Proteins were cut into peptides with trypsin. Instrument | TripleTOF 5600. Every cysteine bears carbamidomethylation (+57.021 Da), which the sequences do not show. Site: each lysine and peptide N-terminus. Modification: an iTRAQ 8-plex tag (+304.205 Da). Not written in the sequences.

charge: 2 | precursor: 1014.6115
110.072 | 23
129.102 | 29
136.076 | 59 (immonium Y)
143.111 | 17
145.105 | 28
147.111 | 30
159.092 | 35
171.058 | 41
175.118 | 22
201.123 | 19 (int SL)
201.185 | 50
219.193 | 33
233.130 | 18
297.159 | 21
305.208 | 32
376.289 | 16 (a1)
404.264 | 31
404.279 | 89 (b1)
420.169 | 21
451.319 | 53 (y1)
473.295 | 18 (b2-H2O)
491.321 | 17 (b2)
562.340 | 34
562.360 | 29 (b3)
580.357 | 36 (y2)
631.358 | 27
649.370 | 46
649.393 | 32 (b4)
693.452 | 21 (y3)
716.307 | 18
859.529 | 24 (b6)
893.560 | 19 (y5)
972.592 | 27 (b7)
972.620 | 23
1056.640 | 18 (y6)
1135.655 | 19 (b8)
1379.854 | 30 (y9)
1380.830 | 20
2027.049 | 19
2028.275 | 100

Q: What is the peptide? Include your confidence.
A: VSASPLLYSLIEK
Estimated probability: 99%
Not ruled out: -